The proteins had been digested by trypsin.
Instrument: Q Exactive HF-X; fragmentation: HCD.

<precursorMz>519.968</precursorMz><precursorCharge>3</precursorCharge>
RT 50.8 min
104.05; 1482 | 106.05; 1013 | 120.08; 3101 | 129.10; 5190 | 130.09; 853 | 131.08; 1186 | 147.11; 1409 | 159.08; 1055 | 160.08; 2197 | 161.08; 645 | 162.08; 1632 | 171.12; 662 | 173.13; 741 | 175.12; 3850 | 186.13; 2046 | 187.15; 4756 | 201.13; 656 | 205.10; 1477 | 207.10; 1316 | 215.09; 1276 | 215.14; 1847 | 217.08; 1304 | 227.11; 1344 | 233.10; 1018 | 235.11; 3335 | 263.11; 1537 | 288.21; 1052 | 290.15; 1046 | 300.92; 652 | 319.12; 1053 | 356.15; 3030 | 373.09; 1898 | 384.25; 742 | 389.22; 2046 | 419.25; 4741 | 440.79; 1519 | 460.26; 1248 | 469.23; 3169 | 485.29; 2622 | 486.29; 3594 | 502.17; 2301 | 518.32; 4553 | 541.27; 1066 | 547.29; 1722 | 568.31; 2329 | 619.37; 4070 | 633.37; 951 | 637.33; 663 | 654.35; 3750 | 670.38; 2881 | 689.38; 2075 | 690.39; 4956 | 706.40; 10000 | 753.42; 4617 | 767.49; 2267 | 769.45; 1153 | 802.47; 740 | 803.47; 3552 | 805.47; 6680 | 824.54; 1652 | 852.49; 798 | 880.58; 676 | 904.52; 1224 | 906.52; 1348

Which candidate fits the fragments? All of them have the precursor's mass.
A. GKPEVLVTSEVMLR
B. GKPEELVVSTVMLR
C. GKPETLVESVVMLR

Answer: B

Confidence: 99%
Annotated peaks: y(1) = 175.12; y(2) = 288.21; y(3) = 419.25; y(4) = 518.32; y(5) = 619.37; y(6) = 706.40; y(7) = 805.47; b(2) = 186.13; b(5) = 541.27; b(6) = 654.35; b(7) = 753.42; b(8) = 852.49; y(6)-NH3 = 689.38; b(6)-NH3 = 637.33; int. PEE = 356.15; int. PEEL = 469.23; int. PEELV = 568.31; immonium M = 104.05